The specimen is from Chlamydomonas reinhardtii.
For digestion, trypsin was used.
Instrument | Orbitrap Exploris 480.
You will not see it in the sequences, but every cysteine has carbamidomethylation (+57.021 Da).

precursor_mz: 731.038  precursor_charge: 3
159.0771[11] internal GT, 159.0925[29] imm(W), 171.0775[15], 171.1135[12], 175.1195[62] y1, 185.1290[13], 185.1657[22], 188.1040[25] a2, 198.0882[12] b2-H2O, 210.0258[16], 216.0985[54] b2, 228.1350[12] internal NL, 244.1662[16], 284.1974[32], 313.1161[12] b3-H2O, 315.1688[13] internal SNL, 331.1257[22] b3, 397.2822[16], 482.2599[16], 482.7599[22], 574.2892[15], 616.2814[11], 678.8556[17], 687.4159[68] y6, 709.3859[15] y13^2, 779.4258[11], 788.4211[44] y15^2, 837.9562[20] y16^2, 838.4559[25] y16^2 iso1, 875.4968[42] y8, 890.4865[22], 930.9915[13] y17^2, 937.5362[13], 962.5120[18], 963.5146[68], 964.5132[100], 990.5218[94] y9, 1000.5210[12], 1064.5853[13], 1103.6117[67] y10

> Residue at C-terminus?
Arginine, R.

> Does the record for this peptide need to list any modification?
No, nothing to report.

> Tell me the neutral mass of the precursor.
2190.092 Da. Working: subtract the proton mass 1.00728 from the m/z, then multiply by 3.

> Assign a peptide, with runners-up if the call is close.
1. NTDWVGTSNLIDSTPSTVKR | confident

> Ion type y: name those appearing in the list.
y1, y6, y8, y9, y10, y13, y15, y16 and y17.

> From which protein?
NAD(P)-binding domain-containing protein (CHLRE_03g181250v5, A0A2K3DXT0), residues 137 to 156.